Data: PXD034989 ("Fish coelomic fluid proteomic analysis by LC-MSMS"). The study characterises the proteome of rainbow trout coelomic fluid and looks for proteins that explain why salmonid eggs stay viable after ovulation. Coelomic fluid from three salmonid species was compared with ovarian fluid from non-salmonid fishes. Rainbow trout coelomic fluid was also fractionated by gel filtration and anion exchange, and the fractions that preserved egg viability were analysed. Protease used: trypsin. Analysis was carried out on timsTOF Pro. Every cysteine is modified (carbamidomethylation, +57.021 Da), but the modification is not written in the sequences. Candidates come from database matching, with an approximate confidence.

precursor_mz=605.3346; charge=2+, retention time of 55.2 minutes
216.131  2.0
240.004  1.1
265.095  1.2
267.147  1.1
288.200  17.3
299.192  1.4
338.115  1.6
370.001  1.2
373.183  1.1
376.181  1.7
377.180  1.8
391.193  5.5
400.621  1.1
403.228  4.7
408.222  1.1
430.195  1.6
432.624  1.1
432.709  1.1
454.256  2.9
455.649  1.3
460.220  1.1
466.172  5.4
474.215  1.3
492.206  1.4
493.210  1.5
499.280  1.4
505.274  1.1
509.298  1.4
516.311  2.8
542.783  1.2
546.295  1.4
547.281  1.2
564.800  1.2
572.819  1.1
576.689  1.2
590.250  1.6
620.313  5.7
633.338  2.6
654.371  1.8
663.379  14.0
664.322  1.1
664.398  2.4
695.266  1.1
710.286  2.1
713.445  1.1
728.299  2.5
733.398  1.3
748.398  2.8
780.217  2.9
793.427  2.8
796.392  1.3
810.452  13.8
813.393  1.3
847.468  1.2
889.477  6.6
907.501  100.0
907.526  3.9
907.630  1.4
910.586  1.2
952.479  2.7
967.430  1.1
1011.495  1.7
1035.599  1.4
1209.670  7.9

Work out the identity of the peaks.
907.50 is y7, 288.20 is y2, 663.38 is y5, 810.45 is y6, 889.48 is y7-H2O, 403.23 is y3, 454.26 is y7++, 793.43 is y6-NH3, 516.31 is y4, 216.13 is int(SK), 509.30 is y8-H2O++, 499.28 is y4-NH3, 1035.60 is y8, 547.28 is b5

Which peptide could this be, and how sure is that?
SSKPFFIDLR (near certain, 99%)

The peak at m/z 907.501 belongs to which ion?
Peak at m/z 907.501, assigned y7: the last 7 residues (PFFIDLR), charge 1+.